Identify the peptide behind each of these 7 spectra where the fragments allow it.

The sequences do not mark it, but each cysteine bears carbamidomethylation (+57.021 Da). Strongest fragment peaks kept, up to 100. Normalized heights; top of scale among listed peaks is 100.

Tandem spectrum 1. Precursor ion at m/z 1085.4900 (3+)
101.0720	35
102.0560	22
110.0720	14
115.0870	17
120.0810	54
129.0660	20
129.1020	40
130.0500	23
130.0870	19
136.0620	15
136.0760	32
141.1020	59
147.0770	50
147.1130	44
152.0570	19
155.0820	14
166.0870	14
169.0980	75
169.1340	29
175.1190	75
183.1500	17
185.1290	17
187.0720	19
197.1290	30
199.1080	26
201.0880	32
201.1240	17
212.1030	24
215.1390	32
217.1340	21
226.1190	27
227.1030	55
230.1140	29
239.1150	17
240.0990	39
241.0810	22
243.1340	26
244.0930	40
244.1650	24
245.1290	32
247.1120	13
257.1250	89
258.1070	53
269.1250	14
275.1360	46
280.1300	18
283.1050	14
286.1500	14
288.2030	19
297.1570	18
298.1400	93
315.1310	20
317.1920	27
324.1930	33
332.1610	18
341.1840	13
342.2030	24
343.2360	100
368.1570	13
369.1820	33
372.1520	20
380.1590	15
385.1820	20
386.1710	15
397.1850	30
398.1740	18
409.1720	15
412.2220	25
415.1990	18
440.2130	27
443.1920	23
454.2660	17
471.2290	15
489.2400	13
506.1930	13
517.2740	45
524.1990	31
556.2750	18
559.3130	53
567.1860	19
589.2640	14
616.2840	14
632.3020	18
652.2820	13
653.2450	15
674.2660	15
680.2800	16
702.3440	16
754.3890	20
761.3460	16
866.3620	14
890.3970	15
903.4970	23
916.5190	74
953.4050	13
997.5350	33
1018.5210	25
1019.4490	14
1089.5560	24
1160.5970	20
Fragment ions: no ion series assigned
Leading candidate: none found

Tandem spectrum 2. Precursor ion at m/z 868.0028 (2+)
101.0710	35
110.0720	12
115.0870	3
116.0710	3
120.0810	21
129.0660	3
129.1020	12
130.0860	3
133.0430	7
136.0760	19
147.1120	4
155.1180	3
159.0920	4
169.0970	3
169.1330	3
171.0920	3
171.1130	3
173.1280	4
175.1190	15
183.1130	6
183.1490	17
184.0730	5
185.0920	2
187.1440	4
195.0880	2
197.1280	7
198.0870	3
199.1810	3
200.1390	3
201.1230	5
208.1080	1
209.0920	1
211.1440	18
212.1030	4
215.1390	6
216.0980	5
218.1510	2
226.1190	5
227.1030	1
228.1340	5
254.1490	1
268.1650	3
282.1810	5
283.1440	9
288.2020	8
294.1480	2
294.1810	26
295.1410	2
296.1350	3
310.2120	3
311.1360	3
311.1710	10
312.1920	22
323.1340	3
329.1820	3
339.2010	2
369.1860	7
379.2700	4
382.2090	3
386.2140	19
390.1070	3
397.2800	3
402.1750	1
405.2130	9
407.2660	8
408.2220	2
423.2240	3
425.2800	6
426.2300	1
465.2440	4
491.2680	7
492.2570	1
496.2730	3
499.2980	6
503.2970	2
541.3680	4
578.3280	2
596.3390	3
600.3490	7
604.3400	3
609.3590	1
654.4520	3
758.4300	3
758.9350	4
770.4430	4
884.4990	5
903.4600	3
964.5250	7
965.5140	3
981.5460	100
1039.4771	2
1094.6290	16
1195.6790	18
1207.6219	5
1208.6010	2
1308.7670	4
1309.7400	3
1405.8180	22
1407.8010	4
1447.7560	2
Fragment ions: 175.1190 [y1 +R], 386.2140 [y3 +PN], 499.2980 [y4 +L], 600.3490 [y5 +T], 770.4430 [y7 +GL], 884.4990 [y8 +N], 981.5460 [y9 +P], 1094.6290 [y10 +L], 1195.6790 [y11 +T], 1308.7670 [y12 +L], 1405.8180 [y13 +P], 201.1230 [b2 +LS], 329.1820 [b3 +Q], 426.2300 [b4 +P], 369.1860 [y3-NH3], 964.5250 [y9-NH3], 758.4300 [y14-H2O²⁺], 758.9350 [y14-NH3²⁺], 183.1130 [b2-H2O], 311.1710 [b3-H2O], 408.2220 [b4-H2O], 173.1280 [a2], 294.1810 [int(PLT-H2O)], 312.1920 [int(PLT)], 339.2010 [int(QPL)], 382.2090 [int(LPNG)], 596.3390 [int(PNGLTL)], 101.0710 [immonium Q]
Leading candidate: LSQPLTLPNGLTLPNR with an M+1 precursor (prob. 99%)
Modifications: none
Calculated mass: 1732.9836 Da

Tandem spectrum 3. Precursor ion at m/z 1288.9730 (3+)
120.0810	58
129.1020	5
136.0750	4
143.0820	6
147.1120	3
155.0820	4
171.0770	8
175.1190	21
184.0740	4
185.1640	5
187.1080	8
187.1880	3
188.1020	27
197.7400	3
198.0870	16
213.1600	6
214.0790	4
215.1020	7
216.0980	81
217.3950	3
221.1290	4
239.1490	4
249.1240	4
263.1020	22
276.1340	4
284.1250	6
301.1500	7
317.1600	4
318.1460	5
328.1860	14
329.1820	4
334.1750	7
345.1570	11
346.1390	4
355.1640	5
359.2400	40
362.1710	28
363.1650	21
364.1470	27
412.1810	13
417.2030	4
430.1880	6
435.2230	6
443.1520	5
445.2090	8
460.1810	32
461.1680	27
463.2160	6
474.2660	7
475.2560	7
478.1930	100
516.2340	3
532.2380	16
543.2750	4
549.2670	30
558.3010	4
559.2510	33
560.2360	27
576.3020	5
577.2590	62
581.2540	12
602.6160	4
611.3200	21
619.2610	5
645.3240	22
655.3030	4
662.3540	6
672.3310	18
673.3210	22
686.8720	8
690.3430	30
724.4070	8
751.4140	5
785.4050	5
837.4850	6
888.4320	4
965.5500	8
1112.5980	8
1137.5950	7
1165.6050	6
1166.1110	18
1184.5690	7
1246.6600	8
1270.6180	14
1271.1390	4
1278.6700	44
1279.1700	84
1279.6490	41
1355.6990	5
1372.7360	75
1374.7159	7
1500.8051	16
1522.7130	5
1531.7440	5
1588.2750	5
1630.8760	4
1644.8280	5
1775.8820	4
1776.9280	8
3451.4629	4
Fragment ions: 175.1190 [y1 +R], 359.2400 [y3 +AL], 474.2660 [y4 +D], 611.3200 [y5 +H], 724.4070 [y6 +L], 837.4850 [y7 +L], 965.5500 [y8 +Q], 1372.7360 [y11 +PYF], 686.8720 [y11²⁺], 1776.9280 [y14 +FQ[Deamidated]K], 1137.5950 [y19²⁺], 1166.1110 [y20²⁺ +G], 1279.1700 [y22²⁺ +PE], 1531.7440 [y27²⁺], 1588.2750 [y28²⁺ +I], 1644.8280 [y29²⁺ +I], 216.0980 [b2 +NT], 363.1650 [b3 +F], 478.1930 [b4 +D], 577.2590 [b5 +V], 690.3430 [b6 +I], 1355.6990 [y11-NH3], 1522.7130 [y27-H2O²⁺], 198.0870 [b2-H2O], 345.1570 [b3-H2O], 346.1390 [b3-NH3], 460.1810 [b4-H2O], 461.1680 [b4-NH3], 559.2510 [b5-H2O], 560.2360 [b5-NH3], 672.3310 [b6-H2O], 673.3210 [b6-NH3], 188.1020 [a2], 549.2670 [a5], 662.3540 [a6], 155.0820 [int(GP)], 185.1640 [int(VI-CO)], 187.1080 [int(DV-CO)], 213.1600 [int(VI)], 215.1020 [int(DV)], 221.1290 [int(TF-CO)], 249.1240 [int(TF)], 263.1020 [int(FD)], 276.1340 [int(FQ)], 284.1250 [int(PEG)], 328.1860 [int(DVI)], 362.1710 [int(FDV)], 364.1470 [int(TFD)], 463.2160 [int(TFDV)], 475.2560 [int(FDVI)], 581.2540 [int(PEGPAE)], 645.3240 [int(PAESLF)], 120.0810 [immonium F], 136.0750 [immonium Y]
Leading candidate: NTFDVIITDSSDPEGPAESLFQ[Deamidated]KPYFQLLHDALR (prob. 95%)
Modifications: deamidation on Q22
Calculated mass: 3863.8894 Da
Error: +2.0 ppm

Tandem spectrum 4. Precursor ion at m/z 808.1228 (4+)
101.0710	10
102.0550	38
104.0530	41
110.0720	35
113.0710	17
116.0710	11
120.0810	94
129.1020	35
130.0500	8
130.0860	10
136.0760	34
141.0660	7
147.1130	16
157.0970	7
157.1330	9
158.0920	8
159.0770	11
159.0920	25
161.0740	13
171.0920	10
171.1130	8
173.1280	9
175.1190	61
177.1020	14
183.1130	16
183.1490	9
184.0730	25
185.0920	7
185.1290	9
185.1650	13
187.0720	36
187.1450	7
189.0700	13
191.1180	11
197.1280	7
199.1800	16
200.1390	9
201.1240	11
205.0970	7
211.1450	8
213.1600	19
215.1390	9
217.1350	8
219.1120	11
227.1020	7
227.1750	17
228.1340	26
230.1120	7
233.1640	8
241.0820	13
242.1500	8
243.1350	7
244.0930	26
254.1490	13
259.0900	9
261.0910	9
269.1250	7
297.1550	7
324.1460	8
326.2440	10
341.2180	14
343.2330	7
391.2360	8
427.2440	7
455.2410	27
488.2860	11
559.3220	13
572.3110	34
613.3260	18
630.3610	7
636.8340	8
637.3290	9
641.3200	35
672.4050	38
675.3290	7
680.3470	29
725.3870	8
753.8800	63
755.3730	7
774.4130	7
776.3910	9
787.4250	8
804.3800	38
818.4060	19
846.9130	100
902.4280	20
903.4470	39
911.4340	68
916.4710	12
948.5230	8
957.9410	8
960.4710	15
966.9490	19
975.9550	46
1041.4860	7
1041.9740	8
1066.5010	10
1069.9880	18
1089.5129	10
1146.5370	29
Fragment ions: 175.1190 [y1 +R], 488.2860 [y4 +ALE], 559.3220 [y5 +A], 672.4050 [y6 +L], 787.4250 [y7 +D], 916.4710 [y8 +E], 572.3110 [y10²⁺ +AR], 636.8340 [y11²⁺ +E], 680.3470 [y12²⁺ +S], 753.8800 [y13²⁺ +F], 818.4060 [y14²⁺ +E], 846.9130 [y15²⁺ +G], 911.4340 [y16²⁺ +E], 975.9550 [y17²⁺ +E], 1041.4860 [y18²⁺ +M], 1069.9880 [y19²⁺ +G], 219.1120 [b2 +AF], 455.2410 [b4 +VH], 641.3200 [b5 +W], 804.3800 [b6 +Y], 903.4470 [b7 +V], 960.4710 [b8 +G], 1089.5129 [b9 +E], 1146.5370 [b10 +G], 158.0920 [y1-NH3], 902.4280 [y16-H2O²⁺], 966.9490 [y17-H2O²⁺], 191.1180 [a2], 427.2440 [a4], 613.3260 [a5], 776.3910 [a6], 129.1020 [int(VG-CO)], 157.0970 [int(VG)], 157.1330 [int(LA-CO)], 159.0770 [int(GE-CO)], 161.0740 [int(GM-CO)], 185.1290 [int(LA)], 187.0720 [int(GE)], 189.0700 [int(GM)], 215.1390 [int(LE-CO)], 241.0820 [int(EE-H2O)], 243.1350 [int(LE)], 244.0930 [int(GEG)], 259.0900 [int(EE)], 261.0910 [int(ME)], 324.1460 [int(HW)], 102.0550 [immonium E], 104.0530 [immonium M], 110.0720 [immonium H], 120.0810 [immonium F], 136.0760 [immonium Y], 159.0920 [immonium W]
Leading candidate: AFVHWYVGEGMEEGEFSEAREDLAALER with an M+2 precursor (prob. 99%)
Modifications: none
Calculated mass: 3226.4666 Da

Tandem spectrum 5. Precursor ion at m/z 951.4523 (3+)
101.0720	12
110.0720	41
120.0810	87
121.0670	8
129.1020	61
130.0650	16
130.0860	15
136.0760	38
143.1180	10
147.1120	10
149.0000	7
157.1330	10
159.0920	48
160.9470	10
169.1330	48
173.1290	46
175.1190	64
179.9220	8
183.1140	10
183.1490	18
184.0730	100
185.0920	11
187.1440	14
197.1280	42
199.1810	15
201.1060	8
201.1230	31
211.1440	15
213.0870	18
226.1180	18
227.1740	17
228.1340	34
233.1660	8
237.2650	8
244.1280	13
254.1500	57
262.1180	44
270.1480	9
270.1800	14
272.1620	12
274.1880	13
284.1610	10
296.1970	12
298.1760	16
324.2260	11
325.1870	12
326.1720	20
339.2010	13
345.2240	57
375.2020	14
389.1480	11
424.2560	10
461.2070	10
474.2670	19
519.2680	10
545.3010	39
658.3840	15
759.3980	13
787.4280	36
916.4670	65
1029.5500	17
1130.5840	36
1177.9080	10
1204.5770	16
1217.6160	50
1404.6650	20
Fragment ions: 175.1190 [y1 +R], 274.1880 [y2 +V], 345.2240 [y3 +A], 474.2670 [y4 +E], 545.3010 [y5 +A], 658.3840 [y6 +L], 787.4280 [y7 +E], 916.4670 [y8 +E], 1029.5500 [y9 +L], 1130.5840 [y10 +T], 1217.6160 [y11 +S], 244.1280 [b3 +GVS], 226.1180 [b3-H2O], 339.2010 [b4-H2O], 129.1020 [a2], 389.1480 [int(CID)], 159.0920 [immonium W]
Leading candidate: GVSITDACIDWESTVSTLEELAEAVR with an M+1 precursor (prob. 90%)
Modifications: only the fixed ones
Calculated mass: 2850.3593 Da

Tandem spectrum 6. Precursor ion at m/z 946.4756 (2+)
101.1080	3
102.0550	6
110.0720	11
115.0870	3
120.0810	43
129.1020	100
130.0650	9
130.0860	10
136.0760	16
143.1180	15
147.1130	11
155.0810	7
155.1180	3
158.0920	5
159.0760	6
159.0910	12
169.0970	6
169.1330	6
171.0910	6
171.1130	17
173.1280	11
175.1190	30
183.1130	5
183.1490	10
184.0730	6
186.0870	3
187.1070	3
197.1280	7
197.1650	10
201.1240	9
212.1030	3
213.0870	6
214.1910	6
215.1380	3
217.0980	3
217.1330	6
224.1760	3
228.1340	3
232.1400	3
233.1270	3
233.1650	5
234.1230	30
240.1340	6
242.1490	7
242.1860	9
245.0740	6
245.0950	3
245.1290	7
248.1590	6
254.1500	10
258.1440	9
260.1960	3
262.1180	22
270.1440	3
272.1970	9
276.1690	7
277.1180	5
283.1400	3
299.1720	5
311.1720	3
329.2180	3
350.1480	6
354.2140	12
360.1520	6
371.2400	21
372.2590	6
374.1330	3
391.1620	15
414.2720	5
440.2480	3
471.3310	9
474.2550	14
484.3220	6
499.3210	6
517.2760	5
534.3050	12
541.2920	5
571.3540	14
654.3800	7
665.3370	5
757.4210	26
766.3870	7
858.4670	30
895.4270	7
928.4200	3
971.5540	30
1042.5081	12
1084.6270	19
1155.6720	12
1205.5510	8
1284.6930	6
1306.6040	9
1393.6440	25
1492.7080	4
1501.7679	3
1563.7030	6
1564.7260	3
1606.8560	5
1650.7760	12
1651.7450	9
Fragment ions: 175.1190 [y1 +R], 371.2400 [y3 +PV], 484.3220 [y4 +L], 571.3540 [y5 +S], 757.4210 [y7 +GE], 858.4670 [y8 +T], 971.5540 [y9 +L], 1084.6270 [y10 +L], 1155.6720 [y11 +A], 262.1180 [b2 +NF], 391.1620 [b3 +E], 158.0920 [y1-NH3], 354.2140 [y3-NH3], 534.3050 [y10-NH3²⁺], 245.0950 [b2-NH3], 374.1330 [b3-NH3], 234.1230 [a2], 102.0550 [immonium E], 120.0810 [immonium F]
Leading candidate: NFETDEALLTGESLPVR with an M+1 precursor (prob. 99%)
Modifications: none
Calculated mass: 1889.9371 Da

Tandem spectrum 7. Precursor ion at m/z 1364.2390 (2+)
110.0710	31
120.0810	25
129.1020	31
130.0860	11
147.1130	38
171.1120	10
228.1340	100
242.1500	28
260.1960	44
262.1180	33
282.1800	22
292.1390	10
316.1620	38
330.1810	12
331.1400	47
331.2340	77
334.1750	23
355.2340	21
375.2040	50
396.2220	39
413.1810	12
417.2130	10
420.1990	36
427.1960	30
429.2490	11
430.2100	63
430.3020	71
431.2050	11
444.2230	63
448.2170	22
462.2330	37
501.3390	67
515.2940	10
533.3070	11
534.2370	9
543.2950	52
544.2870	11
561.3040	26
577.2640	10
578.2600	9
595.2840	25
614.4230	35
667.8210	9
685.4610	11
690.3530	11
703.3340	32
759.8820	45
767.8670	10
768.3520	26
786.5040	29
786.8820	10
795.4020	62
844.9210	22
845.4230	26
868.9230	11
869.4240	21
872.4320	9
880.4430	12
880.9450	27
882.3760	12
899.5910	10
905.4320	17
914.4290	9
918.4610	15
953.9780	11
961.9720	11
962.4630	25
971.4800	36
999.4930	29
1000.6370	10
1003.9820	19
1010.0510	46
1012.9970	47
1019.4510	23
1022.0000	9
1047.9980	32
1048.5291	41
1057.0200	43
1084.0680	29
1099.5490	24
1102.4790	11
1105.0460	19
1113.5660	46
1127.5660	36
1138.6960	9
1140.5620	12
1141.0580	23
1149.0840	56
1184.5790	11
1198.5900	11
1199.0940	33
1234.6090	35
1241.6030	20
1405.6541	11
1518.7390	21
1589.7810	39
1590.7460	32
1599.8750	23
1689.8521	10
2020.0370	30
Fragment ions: 147.1130 [y1 +K], 260.1960 [y2 +L], 331.2340 [y3 +A], 430.3020 [y4 +V], 501.3390 [y5 +A], 614.4230 [y6 +L], 685.4610 [y7 +A], 786.5040 [y8 +T], 899.5910 [y9 +I], 1000.6370 [y10 +T], 1599.8750 [y16], 1010.0510 [y20²⁺], 228.1340 [b2 +IN], 375.2040 [b3 +F], 462.2330 [b4 +S], 561.3040 [b5 +V], 999.4930 [b9], 1127.5660 [b10 +Q], 1184.5790 [b11 +G], 1241.6030 [b12 +G], 1589.7810 [b15 +PHN], 914.4290 [b17²⁺ +HT], 1057.0200 [b20²⁺ +ITA], 1113.5660 [b21²⁺ +L], 1149.0840 [b22²⁺ +A], 129.1020 [y1-H2O], 130.0860 [y1-NH3], 444.2230 [b4-H2O], 543.2950 [b5-H2O], 690.3530 [b6-H2O], 845.4230 [b8-NH3], 786.8820 [b15-NH3²⁺], 905.4320 [b17-H2O²⁺], 961.9720 [b18-H2O²⁺], 962.4630 [b18-NH3²⁺], 1012.9970 [b19-NH3²⁺], 1105.0460 [b21-NH3²⁺], 1140.5620 [b22-NH3²⁺], 533.3070 [a5], 171.1120 [int(AV)], 242.1500 [int(AVA)], 262.1180 [int(NF)], 292.1390 [int(PGH)], 334.1750 [int(FSV)], 355.2340 [int(ALAV)], 420.1990 [int(PGHQ)], 448.2170 [int(NFSV)], 110.0710 [immonium H], 120.0810 [immonium F], 1141.0580 [b22-NH3²⁺+i]
Leading candidate: INFSVFPGHQGGPHNHTITALAVALK with an M+1 precursor (prob. 99%)
Modifications: none
Calculated mass: 2725.4453 Da

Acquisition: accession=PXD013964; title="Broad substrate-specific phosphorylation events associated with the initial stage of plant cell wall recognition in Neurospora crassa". The sample was taken from Neurospora crassa. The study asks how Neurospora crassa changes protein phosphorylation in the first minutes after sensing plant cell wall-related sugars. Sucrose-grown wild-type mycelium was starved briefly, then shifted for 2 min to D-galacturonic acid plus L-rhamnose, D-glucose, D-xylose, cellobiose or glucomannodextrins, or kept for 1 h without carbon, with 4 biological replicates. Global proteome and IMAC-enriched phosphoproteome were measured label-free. Proteolytic enzyme: trypsin. What were the spectra measured on? Q Exactive.